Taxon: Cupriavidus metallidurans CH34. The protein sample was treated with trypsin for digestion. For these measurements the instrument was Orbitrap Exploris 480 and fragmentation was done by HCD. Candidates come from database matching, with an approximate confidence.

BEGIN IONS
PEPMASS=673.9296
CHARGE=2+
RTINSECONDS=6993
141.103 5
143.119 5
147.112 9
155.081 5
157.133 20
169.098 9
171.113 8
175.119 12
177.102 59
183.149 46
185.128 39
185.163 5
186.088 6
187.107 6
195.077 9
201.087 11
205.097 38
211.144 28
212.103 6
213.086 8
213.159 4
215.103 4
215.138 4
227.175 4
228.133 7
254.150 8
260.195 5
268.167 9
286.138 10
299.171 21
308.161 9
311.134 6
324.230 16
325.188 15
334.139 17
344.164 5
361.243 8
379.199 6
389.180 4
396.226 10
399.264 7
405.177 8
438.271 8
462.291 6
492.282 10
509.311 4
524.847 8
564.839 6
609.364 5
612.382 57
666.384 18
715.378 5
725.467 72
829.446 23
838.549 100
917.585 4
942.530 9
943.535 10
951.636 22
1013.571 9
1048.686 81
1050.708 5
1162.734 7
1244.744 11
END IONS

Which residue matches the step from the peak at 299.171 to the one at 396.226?
gap=97.055; residue=proline (P); residue mass=97.053

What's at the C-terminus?
Leucine or isoleucine (L/I).

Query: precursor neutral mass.
It comes to 1345.845 Da, via (m/z − 1.00728) × 2.

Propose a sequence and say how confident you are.
LANPILIGRPAVL
Certainty: 0.99
Competing matches: none found

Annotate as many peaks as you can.
* 141.103 = int PA-CO
* 143.119 = int IG-CO
* 157.133 = a2+
* 169.098 = int PA
* 171.113 = int IG
* 183.149 = int PI-CO
* 185.128 = b2+
* 186.088 = int AN
* 211.144 = int PI
* 212.103 = int NP
* 213.159 = y2-H2O+
* 227.175 = int IL
* 268.167 = int PAV
* 299.171 = b3+
* 324.230 = int PIL
* 325.188 = int NPI
* 379.199 = b4-NH3+
* 396.226 = b4+
* 399.264 = y4+
* 438.271 = int NPIL
* 492.282 = b5-NH3+
* 509.311 = b5+
* 524.847 = y10++
* 612.382 = y6+
* 725.467 = y7+
* 838.549 = y8+
* 951.636 = y9+
* 1048.686 = y10+
* 1162.734 = y11+